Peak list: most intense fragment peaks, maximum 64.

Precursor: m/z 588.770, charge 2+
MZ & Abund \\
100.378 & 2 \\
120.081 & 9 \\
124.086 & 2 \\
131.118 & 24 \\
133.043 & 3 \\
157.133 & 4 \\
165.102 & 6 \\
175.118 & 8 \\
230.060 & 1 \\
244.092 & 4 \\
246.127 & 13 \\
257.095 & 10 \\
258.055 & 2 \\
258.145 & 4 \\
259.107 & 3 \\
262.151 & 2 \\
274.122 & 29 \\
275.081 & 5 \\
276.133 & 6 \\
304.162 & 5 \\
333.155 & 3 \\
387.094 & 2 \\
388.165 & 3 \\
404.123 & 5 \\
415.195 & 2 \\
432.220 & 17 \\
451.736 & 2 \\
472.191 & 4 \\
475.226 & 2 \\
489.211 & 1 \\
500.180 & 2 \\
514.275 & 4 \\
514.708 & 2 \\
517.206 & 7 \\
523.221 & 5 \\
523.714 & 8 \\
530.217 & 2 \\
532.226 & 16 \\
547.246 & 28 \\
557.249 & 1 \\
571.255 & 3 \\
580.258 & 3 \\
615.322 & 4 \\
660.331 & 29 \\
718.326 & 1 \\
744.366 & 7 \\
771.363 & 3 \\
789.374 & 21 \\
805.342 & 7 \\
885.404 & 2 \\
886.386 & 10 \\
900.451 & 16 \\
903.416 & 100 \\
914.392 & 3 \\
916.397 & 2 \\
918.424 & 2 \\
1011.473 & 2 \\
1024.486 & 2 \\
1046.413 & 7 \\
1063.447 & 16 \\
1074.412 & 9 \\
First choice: LC(cam)NELDQER, almost certain
Modifications: carbamidomethylation on C2
Calculated monoisotopic mass: 1175.5241 Da
Explained intensity: 70%
Bond coverage: 8 of 8
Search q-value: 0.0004
Neutral mass: 1175.525 Da
Termini: one end was not made by the enzyme
Order not shown by the fragments: none
Ion assignments:
- y7, 903.416
- b2, 274.122
- y5, 660.331
- y4, 547.246
- y6, 789.374
- y3, 432.220
- y8^2, 532.226
- y8, 1063.447
- a2, 246.127
- y7-NH3, 886.386
- y8-NH3^2, 523.714
- y1, 175.118
- b4, 517.206
- y8-NH3, 1046.413
- int(C(cam)NE), 404.123
- int(C(cam)N), 275.081
- y2, 304.162
- y8-H2O^2, 523.221
- int(NE), 244.092
- imm. C(cam), 133.043
- precursor-NH3^2, 580.258
- y6-H2O, 771.363
- b3, 388.165
- b4-NH3, 500.180
- y3-NH3, 415.195
- y7-H2O, 885.404
- y4-NH3, 530.217
- a4, 489.211

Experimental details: Experimental condition: run type: standard; material: synthetic tryptic peptide pool. Spectra were acquired by HCD fragmentation; the instrument was Orbitrap Fusion ETD. These are synthetic peptides, not a digest.